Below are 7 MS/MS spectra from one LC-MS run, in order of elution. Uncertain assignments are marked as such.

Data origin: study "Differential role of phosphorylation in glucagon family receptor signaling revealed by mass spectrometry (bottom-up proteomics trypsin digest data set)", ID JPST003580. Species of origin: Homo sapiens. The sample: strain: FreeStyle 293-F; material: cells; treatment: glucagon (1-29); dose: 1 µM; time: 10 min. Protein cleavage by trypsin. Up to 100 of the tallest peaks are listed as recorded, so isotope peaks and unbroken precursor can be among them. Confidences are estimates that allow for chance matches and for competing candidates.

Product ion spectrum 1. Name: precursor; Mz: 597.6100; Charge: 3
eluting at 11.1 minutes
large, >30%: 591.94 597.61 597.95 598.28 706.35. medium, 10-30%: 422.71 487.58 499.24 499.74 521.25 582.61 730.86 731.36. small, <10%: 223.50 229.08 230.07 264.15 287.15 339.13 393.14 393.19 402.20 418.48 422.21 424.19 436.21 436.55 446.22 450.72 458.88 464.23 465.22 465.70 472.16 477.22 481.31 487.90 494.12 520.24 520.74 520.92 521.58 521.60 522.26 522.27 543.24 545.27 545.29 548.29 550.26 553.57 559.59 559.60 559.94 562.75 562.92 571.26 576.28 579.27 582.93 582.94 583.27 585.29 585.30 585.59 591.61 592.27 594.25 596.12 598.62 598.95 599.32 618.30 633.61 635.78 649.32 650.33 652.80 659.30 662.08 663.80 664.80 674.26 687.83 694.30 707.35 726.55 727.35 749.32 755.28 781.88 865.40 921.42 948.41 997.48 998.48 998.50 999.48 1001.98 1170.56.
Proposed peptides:
- [Carbamidomethyl]-GDTPGHATPGHGGATSSAR, 70%
Ion assignments: 230.07 b2 | 393.19 int TPGH | 422.21 y9²⁺ | 450.72 y10²⁺ | 465.70 b10-H2O²⁺ | 477.22 int PGHGGA | 487.58 y16³⁺ | 499.24 y11²⁺ | 499.74 y11²⁺+i | 521.25 y17³⁺ | 521.58 y17³⁺+i | 543.24 b11²⁺ | 562.75 b12-H2O²⁺ | 576.28 y13-H2O²⁺ | 585.29 y13²⁺ | 591.61 parent-H2O³⁺ | 591.94 parent-NH3³⁺ | 592.27 parent-NH3³⁺+i | 597.61 parent³⁺ | 597.95 parent³⁺+i | 598.28 parent³⁺+2i | 598.62 parent³⁺+3i | 635.78 b14²⁺ | 649.32 y7 | 706.35 y8 | 707.35 y8+i | 730.86 y16²⁺ | 731.36 y16²⁺+i | 948.41 b10 | 997.48 y11

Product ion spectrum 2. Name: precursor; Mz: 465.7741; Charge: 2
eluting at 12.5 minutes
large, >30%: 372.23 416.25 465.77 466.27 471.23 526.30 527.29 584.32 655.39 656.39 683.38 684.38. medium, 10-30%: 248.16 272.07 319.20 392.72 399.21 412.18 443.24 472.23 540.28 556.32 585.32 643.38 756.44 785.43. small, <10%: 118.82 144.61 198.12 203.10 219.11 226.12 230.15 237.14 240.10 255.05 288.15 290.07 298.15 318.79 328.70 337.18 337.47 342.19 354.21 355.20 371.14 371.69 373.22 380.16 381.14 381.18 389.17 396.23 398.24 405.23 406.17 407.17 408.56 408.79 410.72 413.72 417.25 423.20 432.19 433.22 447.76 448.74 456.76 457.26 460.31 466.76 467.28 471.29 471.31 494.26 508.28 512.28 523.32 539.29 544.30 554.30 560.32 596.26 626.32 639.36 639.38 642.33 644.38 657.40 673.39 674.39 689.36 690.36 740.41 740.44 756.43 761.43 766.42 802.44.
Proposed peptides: unknown

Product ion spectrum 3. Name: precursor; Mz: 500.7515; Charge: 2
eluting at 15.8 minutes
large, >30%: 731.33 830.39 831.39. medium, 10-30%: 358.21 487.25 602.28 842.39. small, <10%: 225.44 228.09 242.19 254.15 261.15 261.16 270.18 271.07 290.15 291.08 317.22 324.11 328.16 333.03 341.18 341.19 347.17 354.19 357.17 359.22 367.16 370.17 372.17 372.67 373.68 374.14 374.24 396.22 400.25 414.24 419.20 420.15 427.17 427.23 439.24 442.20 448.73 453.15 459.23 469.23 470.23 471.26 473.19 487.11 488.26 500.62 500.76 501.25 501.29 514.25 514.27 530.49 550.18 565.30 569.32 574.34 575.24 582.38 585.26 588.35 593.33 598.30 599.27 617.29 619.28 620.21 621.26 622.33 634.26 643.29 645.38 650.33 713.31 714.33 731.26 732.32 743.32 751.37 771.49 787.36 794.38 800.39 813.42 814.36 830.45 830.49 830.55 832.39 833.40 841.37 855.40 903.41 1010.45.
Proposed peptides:
- [Carbamidomethyl]-IVEDEPNK, 85%
Modified residues: carbamidomethylation on the N-terminus
Mass error: +1.2 ppm
Bond coverage: 6 of 7
Protein: Exportin-2 (CSE1L, P55060)
Residues: 76-83
Protein's organism: Homo sapiens
Ion assignments: 242.19 a2 | 261.16 y2 | 270.18 b2 | 341.19 y3-NH3 | 358.21 y3 | 469.23 y4-H2O | 470.23 y4-NH3 | 473.19 int VEDE | 487.25 y4 | 488.26 y4+i | 514.25 b4 | 585.26 y5-NH3 | 602.28 y5 | 643.29 b5 | 713.31 y6-H2O | 731.33 y6 | 830.39 y7

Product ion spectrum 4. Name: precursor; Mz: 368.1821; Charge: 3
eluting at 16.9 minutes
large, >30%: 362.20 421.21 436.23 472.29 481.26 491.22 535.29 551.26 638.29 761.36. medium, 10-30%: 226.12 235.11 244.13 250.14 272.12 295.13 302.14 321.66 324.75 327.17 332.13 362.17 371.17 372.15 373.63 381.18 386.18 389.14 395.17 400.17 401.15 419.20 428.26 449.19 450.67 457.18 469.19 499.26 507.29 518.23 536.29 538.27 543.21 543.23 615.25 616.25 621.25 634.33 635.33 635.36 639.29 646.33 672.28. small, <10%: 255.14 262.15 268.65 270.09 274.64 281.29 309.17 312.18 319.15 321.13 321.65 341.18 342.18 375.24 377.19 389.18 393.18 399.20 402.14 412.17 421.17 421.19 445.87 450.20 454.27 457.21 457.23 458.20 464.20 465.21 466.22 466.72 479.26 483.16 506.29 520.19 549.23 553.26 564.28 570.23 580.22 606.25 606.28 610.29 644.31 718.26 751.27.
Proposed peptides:
- [Carbamidomethyl]-LGNDFHTNK, 50%
Ion assignments: 244.13 y2-NH3 | 250.14 y4²⁺ | 342.18 b3 | 362.17 parent-H2O³⁺ | 362.20 y3 | 371.17 b6²⁺ | 381.18 y6²⁺ | 457.21 b4 | 458.20 y8-NH3²⁺ | 466.72 y8²⁺ | 481.26 y4-H2O | 499.26 y4 | 646.33 y5 | 761.36 y6

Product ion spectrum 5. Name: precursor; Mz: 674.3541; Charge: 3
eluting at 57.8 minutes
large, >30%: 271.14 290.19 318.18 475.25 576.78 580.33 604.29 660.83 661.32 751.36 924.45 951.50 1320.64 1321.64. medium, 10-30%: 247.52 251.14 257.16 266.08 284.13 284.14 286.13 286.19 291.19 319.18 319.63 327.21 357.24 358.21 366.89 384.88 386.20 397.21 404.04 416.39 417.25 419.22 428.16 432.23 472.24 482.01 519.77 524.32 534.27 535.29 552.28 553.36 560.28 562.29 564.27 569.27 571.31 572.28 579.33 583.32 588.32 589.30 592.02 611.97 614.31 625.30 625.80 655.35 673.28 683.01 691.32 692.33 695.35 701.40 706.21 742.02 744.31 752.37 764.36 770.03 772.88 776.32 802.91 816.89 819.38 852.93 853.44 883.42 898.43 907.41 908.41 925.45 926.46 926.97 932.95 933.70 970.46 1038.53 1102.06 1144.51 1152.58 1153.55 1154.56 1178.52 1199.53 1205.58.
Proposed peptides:
- [Carbamidomethyl]-LFVGNLPADITEDEFKR, 70%
Ion assignments: 271.14 int VGN | 284.13 int PAD | 286.19 y2-NH3 | 290.19 a2 | 291.19 a2+i | 318.18 b2 | 319.18 b2+i | 397.21 int LPAD | 417.25 b3 | 562.29 y4-NH3 | 576.78 y9²⁺ | 579.33 y4 | 588.32 b5 | 660.83 y11²⁺ | 701.40 b6 | 802.91 y14²⁺ | 907.41 y7-NH3 | 908.41 y7-NH3+i | 924.45 y7 | 925.45 y7+i | 1152.58 y9 | 1205.58 y10-H2O | 1320.64 y11 | 1321.64 y11+i

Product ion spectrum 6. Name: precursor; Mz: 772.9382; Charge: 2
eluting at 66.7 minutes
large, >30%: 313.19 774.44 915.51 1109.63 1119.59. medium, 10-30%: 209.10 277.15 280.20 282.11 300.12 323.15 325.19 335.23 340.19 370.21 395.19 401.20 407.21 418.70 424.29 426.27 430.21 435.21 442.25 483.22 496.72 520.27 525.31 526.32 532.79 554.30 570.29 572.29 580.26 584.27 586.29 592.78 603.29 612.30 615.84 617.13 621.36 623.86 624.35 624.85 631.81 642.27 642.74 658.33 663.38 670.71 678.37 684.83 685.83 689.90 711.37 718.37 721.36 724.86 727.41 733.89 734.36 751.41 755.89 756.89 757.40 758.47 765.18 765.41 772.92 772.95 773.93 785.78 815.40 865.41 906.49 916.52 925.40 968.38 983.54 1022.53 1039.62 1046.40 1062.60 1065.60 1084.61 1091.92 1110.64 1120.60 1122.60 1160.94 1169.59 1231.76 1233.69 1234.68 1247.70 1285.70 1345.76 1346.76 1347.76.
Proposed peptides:
- [Carbamidomethyl]-AAILGFTSPVWAVR, 40%
Ion assignments: 313.19 b3 | 426.27 b4 | 727.41 y6 | 915.51 b9 | 1119.59 y10 | 1120.60 y10+i | 1345.76 y12 | 1346.76 y12+i | 1347.76 y12+2i

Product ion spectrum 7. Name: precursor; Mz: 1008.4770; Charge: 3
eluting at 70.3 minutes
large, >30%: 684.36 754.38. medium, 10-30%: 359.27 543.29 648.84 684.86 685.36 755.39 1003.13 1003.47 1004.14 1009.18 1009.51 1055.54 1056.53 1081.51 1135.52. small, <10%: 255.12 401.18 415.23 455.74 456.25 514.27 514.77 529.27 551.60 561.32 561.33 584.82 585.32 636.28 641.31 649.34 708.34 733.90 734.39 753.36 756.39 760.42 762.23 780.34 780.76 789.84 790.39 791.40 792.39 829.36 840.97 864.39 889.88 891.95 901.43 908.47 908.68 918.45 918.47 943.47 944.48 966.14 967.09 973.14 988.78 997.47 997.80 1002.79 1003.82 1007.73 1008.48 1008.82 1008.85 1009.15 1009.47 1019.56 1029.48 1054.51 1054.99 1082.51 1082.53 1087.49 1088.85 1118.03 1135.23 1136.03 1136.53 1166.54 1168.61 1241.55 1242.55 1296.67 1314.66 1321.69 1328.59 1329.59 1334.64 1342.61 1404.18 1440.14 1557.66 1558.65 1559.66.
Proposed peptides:
- [Carbamidomethyl]-HFADLLPGFLQAVNDSC[Carbamidomethyl]YQNDDSVLK, 40%
- H[Carbamidomethyl]FADLLPGFLQAVNDSC[Carbamidomethyl]YQNDDSVLK, 25%
- HFAD[Carbamidomethyl]LLPGFLQAVNDSC[Carbamidomethyl]YQNDDSVLK, 5%
The doubt is over which residue is modified.
Ion assignments under the best match: 359.27 y3 | 415.23 int LPGF | 543.29 int PGFLQ | 561.32 y5 | 584.82 b10²⁺ | 585.32 b10²⁺+i | 641.31 b5 | 648.84 b11²⁺ | 649.34 b11²⁺+i | 684.36 b12²⁺ | 684.86 b12²⁺+i | 685.36 b12²⁺+2i | 733.90 b13²⁺ | 754.38 b6 | 755.39 b6+i | 756.39 b6+2i | 790.39 y7 | 791.40 y7+i | 864.39 y15²⁺ | 891.95 b16²⁺ | 901.43 y8-NH3 | 908.47 b8 | 918.45 y8 | 1002.79 parent-NH3³⁺ | 1003.13 parent-NH3³⁺+i | 1003.47 parent-NH3³⁺+2i | 1008.48 parent³⁺ | 1008.82 parent³⁺+i | 1009.15 parent³⁺+2i | 1009.47 parent³⁺+3i | 1055.54 b9 | 1056.53 b9+i | 1081.51 y9 | 1082.51 y9+i | 1135.52 y20²⁺ | 1136.03 y20²⁺+i | 1136.53 y20²⁺+2i | 1168.61 b10 | 1241.55 y10 | 1242.55 y10+i | 1296.67 b11 | 1328.59 y11 | 1329.59 y11+i | 1557.66 y13